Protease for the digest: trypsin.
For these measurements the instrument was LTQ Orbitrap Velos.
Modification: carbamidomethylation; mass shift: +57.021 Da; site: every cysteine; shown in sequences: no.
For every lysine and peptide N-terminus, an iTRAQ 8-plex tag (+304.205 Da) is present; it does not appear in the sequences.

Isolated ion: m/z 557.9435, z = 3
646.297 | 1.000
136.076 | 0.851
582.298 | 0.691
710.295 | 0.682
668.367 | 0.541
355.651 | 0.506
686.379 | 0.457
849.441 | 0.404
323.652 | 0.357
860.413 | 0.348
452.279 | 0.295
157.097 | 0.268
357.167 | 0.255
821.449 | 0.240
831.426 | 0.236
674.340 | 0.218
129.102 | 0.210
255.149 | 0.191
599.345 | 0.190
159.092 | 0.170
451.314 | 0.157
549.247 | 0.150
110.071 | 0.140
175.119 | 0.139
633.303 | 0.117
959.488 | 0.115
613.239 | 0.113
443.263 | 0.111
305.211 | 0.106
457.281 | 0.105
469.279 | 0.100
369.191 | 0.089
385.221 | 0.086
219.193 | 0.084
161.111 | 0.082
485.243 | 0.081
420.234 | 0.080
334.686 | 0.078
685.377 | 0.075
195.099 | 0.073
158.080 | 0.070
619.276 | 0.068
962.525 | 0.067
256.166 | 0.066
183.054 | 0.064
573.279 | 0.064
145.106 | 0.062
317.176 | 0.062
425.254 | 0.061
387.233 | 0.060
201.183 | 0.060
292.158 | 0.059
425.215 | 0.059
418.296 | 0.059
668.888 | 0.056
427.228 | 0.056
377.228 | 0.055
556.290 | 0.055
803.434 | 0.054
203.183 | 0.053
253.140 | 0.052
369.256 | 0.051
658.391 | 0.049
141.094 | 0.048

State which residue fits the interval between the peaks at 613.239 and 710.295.
Peak-to-peak difference 97.056; matches proline (P), residue mass 97.053.

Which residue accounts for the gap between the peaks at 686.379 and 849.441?
Gap: 163.062 | Match: tyrosine (Y) | Residue mass: 163.063

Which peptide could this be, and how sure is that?
- FFSYIPGM[Oxidation]M[Oxidation]SR, 0.99

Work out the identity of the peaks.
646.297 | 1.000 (y6-64)
136.076 | 0.851 (immonium Y)
582.298 | 0.691 (n/a)
710.295 | 0.682 (y6)
668.367 | 0.541 (b3-18)
355.651 | 0.506 (y6^2+)
686.379 | 0.457 (b3)
849.441 | 0.404 (b4)
323.652 | 0.357 (y6-64^2+)
860.413 | 0.348 (n/a)
452.279 | 0.295 (b1)
157.097 | 0.268 (n/a)
357.167 | 0.255 (n/a)
821.449 | 0.240 (a4)
831.426 | 0.236 (b4-18)
674.340 | 0.218 (n/a)
129.102 | 0.210 (n/a)
255.149 | 0.191 (n/a)
599.345 | 0.190 (b2)
159.092 | 0.170 (n/a)
451.314 | 0.157 (n/a)
549.247 | 0.150 (y5-64)
110.071 | 0.140 (n/a)
175.119 | 0.139 (y1)
633.303 | 0.117 (n/a)
959.488 | 0.115 (n/a)
613.239 | 0.113 (y5)
443.263 | 0.111 (n/a)
305.211 | 0.106 (whole tag)
457.281 | 0.105 (n/a)
469.279 | 0.100 (n/a)
369.191 | 0.089 (n/a)
385.221 | 0.086 (n/a)
219.193 | 0.084 (n/a)
161.111 | 0.082 (n/a)
485.243 | 0.081 (n/a)
420.234 | 0.080 (n/a)
334.686 | 0.078 (n/a)
685.377 | 0.075 (n/a)
195.099 | 0.073 (n/a)
158.080 | 0.070 (n/a)
619.276 | 0.068 (n/a)
962.525 | 0.067 (b5)
256.166 | 0.066 (n/a)
183.054 | 0.064 (n/a)
573.279 | 0.064 (n/a)
145.106 | 0.062 (n/a)
317.176 | 0.062 (n/a)
425.254 | 0.061 (n/a)
387.233 | 0.060 (n/a)
201.183 | 0.060 (n/a)
292.158 | 0.059 (n/a)
425.215 | 0.059 (n/a)
418.296 | 0.059 (n/a)
668.888 | 0.056 (n/a)
427.228 | 0.056 (n/a)
377.228 | 0.055 (n/a)
556.290 | 0.055 (n/a)
803.434 | 0.054 (n/a)
203.183 | 0.053 (n/a)
253.140 | 0.052 (n/a)
369.256 | 0.051 (n/a)
658.391 | 0.049 (a3)
141.094 | 0.048 (n/a)

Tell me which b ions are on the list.
b1, b2, b3, b4 and b5.

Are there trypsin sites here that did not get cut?
Missed cleavages: none.

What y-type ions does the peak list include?
y1, y5 and y6.